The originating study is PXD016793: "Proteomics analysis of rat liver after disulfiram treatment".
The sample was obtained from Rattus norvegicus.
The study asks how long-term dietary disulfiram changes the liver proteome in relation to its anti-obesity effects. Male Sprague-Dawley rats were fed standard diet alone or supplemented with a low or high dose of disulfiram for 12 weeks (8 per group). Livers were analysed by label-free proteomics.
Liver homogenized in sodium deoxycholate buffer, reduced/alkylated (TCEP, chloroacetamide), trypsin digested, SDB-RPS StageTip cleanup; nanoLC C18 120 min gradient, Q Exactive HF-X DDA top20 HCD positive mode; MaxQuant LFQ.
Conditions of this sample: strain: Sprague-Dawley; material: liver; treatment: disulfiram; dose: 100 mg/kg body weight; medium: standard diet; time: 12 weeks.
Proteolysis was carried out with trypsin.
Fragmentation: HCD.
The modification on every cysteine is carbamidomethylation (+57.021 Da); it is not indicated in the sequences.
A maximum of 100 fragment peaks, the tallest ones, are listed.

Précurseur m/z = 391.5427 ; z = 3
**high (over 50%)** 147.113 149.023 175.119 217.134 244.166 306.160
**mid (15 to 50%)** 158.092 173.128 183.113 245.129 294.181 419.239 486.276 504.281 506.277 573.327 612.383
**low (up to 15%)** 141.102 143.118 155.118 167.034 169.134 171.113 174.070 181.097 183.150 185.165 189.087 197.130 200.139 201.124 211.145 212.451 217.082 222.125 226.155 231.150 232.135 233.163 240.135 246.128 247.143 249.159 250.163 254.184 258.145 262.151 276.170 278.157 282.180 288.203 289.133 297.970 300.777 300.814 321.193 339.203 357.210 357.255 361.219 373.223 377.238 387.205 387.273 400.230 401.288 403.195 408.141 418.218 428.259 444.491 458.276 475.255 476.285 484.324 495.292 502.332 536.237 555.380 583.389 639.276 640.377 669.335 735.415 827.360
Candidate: EKVFYSIMR
Chance of being right: 0.99
Mods: none
Intensity explained: 28%
Cleavages seen: 7 of 8
From protein: Epoxide hydrolase 1 (Ephx1, P07687)
Protein's organism: Rattus norvegicus
Peak identities: y1 175.119, y2 306.160, y3 419.239, y4 506.277, y5 669.335, b2 258.145, b3 357.210, b4 504.281, y1-NH3 158.092, y2-NH3 289.133, y4-NH3++ 245.129, b2-H2O 240.135, b3-H2O 339.203, b4-H2O 486.276, a4 476.285